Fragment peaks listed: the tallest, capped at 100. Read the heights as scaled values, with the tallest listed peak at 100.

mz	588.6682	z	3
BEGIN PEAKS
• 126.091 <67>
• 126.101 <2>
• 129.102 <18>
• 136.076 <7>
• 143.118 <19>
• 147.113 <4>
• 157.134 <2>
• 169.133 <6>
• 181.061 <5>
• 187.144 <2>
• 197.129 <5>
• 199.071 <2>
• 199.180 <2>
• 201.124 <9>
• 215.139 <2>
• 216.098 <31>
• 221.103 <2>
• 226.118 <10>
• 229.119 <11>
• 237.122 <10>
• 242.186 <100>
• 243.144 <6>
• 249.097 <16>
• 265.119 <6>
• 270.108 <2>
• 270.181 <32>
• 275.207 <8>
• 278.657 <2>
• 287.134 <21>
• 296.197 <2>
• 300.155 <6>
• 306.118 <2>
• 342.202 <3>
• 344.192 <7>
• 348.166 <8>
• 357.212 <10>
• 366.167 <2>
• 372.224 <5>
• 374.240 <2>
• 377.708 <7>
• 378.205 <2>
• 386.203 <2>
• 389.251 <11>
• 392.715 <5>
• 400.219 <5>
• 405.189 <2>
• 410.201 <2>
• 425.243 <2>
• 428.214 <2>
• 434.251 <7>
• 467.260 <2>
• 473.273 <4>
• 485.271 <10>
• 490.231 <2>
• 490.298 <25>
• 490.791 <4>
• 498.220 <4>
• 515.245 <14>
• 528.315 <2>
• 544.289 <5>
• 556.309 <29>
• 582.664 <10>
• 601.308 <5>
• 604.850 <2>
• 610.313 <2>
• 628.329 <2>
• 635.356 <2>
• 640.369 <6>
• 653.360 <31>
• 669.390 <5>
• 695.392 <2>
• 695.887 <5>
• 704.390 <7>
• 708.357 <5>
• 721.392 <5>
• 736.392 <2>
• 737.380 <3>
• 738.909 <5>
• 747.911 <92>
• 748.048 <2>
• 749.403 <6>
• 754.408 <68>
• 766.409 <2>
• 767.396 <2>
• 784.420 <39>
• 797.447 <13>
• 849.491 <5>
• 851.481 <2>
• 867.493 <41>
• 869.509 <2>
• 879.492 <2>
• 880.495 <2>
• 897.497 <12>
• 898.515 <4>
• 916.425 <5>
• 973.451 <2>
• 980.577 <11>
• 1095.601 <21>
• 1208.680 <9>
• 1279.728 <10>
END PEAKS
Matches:
  [+42.0106]-KVSQALDILTYTNKK [70%]
  K[+42.0106]VSQALDILTYTNKK [20%]
The fragments leave the site open.
Precursor neutral mass: 1762.983 Da
Fragment matches (best match):
| m/z | ion |
|---|---|
| 147.113 | y1 |
| 275.207 | y2 |
| 389.251 | y3 |
| 490.298 | y4 |
| 653.360 | y5 |
| 754.408 | y6 |
| 377.708 | y6 2+ |
| 867.493 | y7 |
| 434.251 | y7 2+ |
| 980.577 | y8 |
| 490.791 | y8 2+ |
| 1095.601 | y9 |
| 1208.680 | y10 |
| 604.850 | y10 2+ |
| 1279.728 | y11 |
| 640.369 | y11 2+ |
| 704.390 | y12 2+ |
| 747.911 | y13 2+ |
| 797.447 | y14 2+ |
| 270.181 | b2 |
| 357.212 | b3 |
| 485.271 | b4 |
| 556.309 | b5 |
| 278.657 | b5 2+ |
| 669.390 | b6 |
| 784.420 | b7 |
| 392.715 | b7 2+ |
| 897.497 | b8 |
| 129.102 | y1-H2O |
| 372.224 | y3-NH3 |
| 473.273 | y4-NH3 |
| 635.356 | y5-H2O |
| 736.392 | y6-H2O |
| 737.380 | y6-NH3 |
| 849.491 | y7-H2O |
| 425.243 | y7-H2O 2+ |
| 695.392 | y12-H2O 2+ |
| 695.887 | y12-NH3 2+ |
| 738.909 | y13-H2O 2+ |
| 467.260 | b4-H2O |
| 766.409 | b7-H2O |
| 767.396 | b7-NH3 |
| 879.492 | b8-H2O |
| 143.118 | a1 |
| 242.186 | a2 |
| 528.315 | a5 |
| 869.509 | a8 |
| 582.664 | precursor-H2O 3+ |
| 187.144 | internal-LT-CO |
| 197.129 | internal-LT-H2O |
| 201.124 | internal-LD-CO |
| 215.139 | internal-LT |
| 216.098 | internal-SQ |
| 229.119 | internal-LD |
| 237.122 | internal-TY-CO |
| 243.144 | internal-NK |
| 265.119 | internal-TY |
| 287.134 | internal-SQA |
| 300.155 | internal-ALD |
| 342.202 | internal-LDI |
| 344.192 | internal-TNK |
| 366.167 | internal-TYT |
| 378.205 | internal-LTY |
| 386.203 | internal-VSQA |
| 400.219 | internal-SQAL |
| 428.214 | internal-QALD |
| 136.076 | imm(Y) |

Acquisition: Experimental condition: method: data-dependent acquisition. Digestion of the proteins employed trypsin. MS2 fragmentation method: HCD.